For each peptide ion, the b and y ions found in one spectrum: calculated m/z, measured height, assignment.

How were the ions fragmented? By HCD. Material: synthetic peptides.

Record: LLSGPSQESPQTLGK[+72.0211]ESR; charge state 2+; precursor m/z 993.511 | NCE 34
175.119	25	y1+
227.175	7	b2+
262.151	17	y2+
391.194	15	y3+
555.314	15	b6+
648.331	49	y5+
761.415	15	y6+
862.463	11	y7+
990.521	12	y8+
1087.574	100	y9+
1174.606	71	y10+
1303.649	45	y11+
1431.707	9	y12+
1518.739	14	y13+

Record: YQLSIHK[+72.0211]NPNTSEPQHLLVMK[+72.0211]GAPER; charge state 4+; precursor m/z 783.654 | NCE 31
175.119	86	y1+
292.129	100	b2+
304.162	7	y2+
365.198	12	y6++
385.205	4	b9+++
401.214	95	y3+
405.213	14	b3+
423.219	8	b10+++
430.718	4	y7++
472.251	12	y4+
480.253	4	y8++
492.245	2	b4+
528.777	7	b8++
529.273	81	y5+
561.278	15	b14+++
605.329	3	b5+
634.325	12	b10++
660.339	1	y17+++
661.866	41	y11++
684.849	3	b11++
692.690	7	y18+++
729.389	16	y6+
742.388	7	b6+
774.422	49	y13++
838.943	6	y14++
841.413	50	b14++
843.096	20	y21+++
860.429	16	y7+
882.459	17	y15++
909.801	8	y23+++
932.983	3	y16++
942.504	16	b7+
947.496	20	y24+++
959.498	55	y8+
973.971	8	b16++
986.499	2	b25+++
1030.513	9	b17++
1038.531	25	y18++
1056.547	15	b8+
1072.582	48	y9+
1087.055	27	b18++
1095.552	26	y19++
1136.590	6	b19++
1185.666	14	y10+
1195.610	36	y20++
1322.725	11	y11+
1368.691	4	b11+
1450.783	2	y12+
1547.836	10	y13+

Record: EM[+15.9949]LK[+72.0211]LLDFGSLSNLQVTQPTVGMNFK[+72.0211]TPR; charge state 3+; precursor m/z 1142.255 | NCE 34
175.119	11	y1+
272.172	27	y2+
277.085	9	b2+
373.219	17	y3+
390.169	5	b3+
573.336	8	y4+
590.285	13	b4+
660.342	5	y11++
668.347	11	b11++
703.370	8	b5+
720.404	8	y5+
816.454	5	b6+
834.447	11	y6+
931.480	5	b7+
965.487	7	y7+
1022.509	35	y8+
1078.549	3	b8+
1121.577	7	y9+
1222.602	8	b10+
1222.625	8	y10+
1319.678	100	y11+
1335.687	40	b11+
1447.736	12	y12+
1548.784	21	y13+
1647.852	6	y14+
1775.911	2	y15+

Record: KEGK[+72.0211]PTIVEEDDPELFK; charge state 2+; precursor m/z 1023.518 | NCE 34
147.113	14	y1+
258.145	3	b2+
294.181	37	y2+
315.166	8	b3+
407.265	20	y3+
515.282	14	b4+
536.308	2	y4+
612.335	4	b5+
633.361	100	y5+
707.341	3	b12++
713.383	4	b6+
748.388	12	y6+
766.380	3	y13++
820.388	4	b14++
826.467	13	b7+
863.415	6	y7+
925.535	9	b8+
992.457	10	y8+
1054.578	3	b9+
1121.500	11	y9+
1220.568	19	y10+
1298.647	4	b11+
1333.652	6	y11+
1413.674	22	b12+
1434.700	5	y12+
1531.753	53	y13+

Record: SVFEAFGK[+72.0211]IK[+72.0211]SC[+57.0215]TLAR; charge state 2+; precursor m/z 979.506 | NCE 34
175.119	42	y1+
187.108	31	b2+
246.156	14	y2+
334.176	23	b3+
359.240	7	y3+
460.288	10	y4+
463.219	17	b4+
534.256	7	b5+
681.324	4	b6+
935.990	100	y15++
1277.688	29	y10+

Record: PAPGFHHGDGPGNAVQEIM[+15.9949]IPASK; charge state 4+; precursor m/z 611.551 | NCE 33
147.113	10	y1+
169.097	28	b2+
234.145	13	y2+
305.182	5	y3+
376.505	2	b12+++
388.223	5	y7++
402.235	100	y4+
414.520	13	b13+++
438.199	10	b14+++
470.240	2	b5+
487.217	7	b10++
515.319	16	y5+
516.773	2	y9++
556.922	2	b17+++
564.255	24	b12++
607.299	10	b6+
621.276	74	b13++
656.794	82	b14++
662.354	25	y6+
706.329	11	b15++
744.358	3	b7+
764.395	2	y15++
770.358	8	b16++
775.438	21	y7+
801.379	3	b8+
834.879	9	b17++
904.481	23	y8+
916.406	6	b9+
973.427	4	b10+
1032.539	29	y9+
1411.650	2	b15+

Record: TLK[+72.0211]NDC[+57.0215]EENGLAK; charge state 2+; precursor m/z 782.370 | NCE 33
147.113	50	y1+
215.139	64	b2+
218.150	100	y2+
316.174	9	y6++
331.234	15	y3+
388.255	77	y4+
415.255	99	b3+
502.298	77	y5+
529.298	8	b4+
631.341	70	y6+
644.325	11	b5+
760.384	57	y7+

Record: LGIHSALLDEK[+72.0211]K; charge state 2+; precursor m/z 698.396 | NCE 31
147.113	100	y1+
171.113	61	b2+
284.197	18	b3+
347.229	55	y2+
421.256	29	b4+
476.271	28	y3+
508.288	30	b5+
556.801	97	y9++
579.325	19	b6+
591.298	18	y4+
641.854	7	y11++
704.383	19	y5+
805.493	7	b8+
817.467	4	y6+
888.504	38	y7+
975.536	48	y8+
1112.595	15	y9+
1249.679	11	b11+

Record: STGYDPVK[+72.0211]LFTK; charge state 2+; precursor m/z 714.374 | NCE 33
147.113	11	y1+
189.087	25	b2+
246.108	9	b3+
248.160	13	y2+
395.229	18	y3+
409.172	3	b4+
452.779	21	y7++
508.313	23	y4+
510.292	2	y8++
524.199	3	b5+
708.429	27	y5+
807.497	9	y6+
904.550	100	y7+
1019.577	37	y8+
1182.641	7	y9+
1239.662	21	y10+

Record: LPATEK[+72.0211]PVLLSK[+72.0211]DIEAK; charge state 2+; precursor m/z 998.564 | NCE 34
147.113	13	y1+
211.144	20	b2+
218.150	18	y2+
282.181	12	b3+
347.193	9	y3+
383.229	12	b4+
460.277	11	y4+
511.300	4	b9++
512.271	15	b5+
575.304	9	y5+
712.388	22	b6+
742.932	4	y12++
775.420	8	y6+
807.453	3	y13++
809.440	2	b7+
825.472	24	b14++
862.452	28	y7+
908.509	9	b8+
942.022	3	y16++
975.536	16	y8+
1021.593	7	b9+
1088.620	18	y9+
1134.677	4	b10+
1187.688	5	y10+
1284.741	100	y11+
1484.857	13	y12+
1613.900	6	y13+
1714.947	5	y14+
1785.984	3	y15+